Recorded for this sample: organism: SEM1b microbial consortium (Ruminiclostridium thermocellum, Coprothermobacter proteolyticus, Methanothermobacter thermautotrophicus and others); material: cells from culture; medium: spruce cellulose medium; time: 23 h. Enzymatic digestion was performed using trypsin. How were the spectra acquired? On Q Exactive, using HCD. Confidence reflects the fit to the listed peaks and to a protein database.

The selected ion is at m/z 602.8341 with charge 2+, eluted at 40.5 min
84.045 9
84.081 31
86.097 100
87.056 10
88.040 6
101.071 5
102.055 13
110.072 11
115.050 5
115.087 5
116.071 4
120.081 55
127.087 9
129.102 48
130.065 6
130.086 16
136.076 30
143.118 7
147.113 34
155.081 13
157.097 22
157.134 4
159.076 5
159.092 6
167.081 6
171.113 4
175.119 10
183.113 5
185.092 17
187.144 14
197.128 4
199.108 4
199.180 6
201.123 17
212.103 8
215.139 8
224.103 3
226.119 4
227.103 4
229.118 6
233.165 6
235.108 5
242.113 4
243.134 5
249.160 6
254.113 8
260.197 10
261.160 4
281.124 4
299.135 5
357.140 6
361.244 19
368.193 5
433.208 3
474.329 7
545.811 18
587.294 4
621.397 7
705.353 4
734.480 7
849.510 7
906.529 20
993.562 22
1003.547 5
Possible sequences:
- GGPSGDLFITIK (prob. 0.99)
Error: +3.1 ppm; Explained intensity: 76%; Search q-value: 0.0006; Protein match: Chaperone protein DnaJ (dnaJ, A3DF24); Position in protein: 255-266
Marked peaks:
147.113 y1+
260.197 y2+
361.244 y3+
474.329 y4+
621.397 y5+
734.480 y6+
849.510 y7+
906.529 y8+
993.562 y9+
545.811 y10++
115.050 b2+
212.103 b3+
299.135 b4+
129.102 y1-H2O+
130.086 y1-NH3+
281.124 b4-H2O+
87.056 a2+
127.087 int. GP-CO
155.081 int. GP
157.097 int. PS-CO
167.081 int. PS-H2O
185.092 int. PS
187.144 int. IT-CO
197.128 int. IT-H2O
201.123 int. DL-CO
215.139 int. IT
224.103 int. GPS-H2O
229.118 int. DL
233.165 int. LF-CO
242.113 int. GPS
261.160 int. LF
357.140 int. PSGD
433.208 int. GDLF
84.081 K-NH3 immonium
86.097 L/I immonium
88.040 D immonium
120.081 F immonium